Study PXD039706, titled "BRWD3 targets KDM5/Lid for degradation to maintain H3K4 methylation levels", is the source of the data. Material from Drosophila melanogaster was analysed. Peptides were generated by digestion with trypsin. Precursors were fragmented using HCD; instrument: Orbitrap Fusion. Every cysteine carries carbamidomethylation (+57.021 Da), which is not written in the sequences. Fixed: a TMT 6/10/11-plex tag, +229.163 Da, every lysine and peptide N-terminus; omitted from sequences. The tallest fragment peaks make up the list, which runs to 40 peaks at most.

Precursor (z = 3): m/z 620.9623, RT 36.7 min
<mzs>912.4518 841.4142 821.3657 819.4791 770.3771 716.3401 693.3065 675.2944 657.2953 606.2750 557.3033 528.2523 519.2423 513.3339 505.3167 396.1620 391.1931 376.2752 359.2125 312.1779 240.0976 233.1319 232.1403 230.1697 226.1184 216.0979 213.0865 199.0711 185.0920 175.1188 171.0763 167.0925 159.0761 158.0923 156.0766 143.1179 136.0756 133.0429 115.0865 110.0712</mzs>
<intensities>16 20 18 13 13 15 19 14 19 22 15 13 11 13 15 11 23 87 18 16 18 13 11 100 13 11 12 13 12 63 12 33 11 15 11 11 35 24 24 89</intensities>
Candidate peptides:
- ECSSQQAALESEHR	99%
Modified residues: only the fixed ones; Theoretical neutral mass: 1859.8635 Da; Bond coverage: 12 of 13; Source protein: Septin-interacting protein 1 (sip1, Q9Y103); Residues: 369-382; Precursor neutral mass: 1859.865 Da
What each peak is: H immonium 110.07, C(cam) immonium 133.04, y1-NH3 158.09, y1 175.12, cleaved tag 230.17, y2 312.18, b1 359.21, b2 519.24, y4 528.25, b3 606.28, y5 657.30, b4-H2O 675.29, b4 693.31, y6 770.38, b5 821.37, y7 841.41, y8 912.45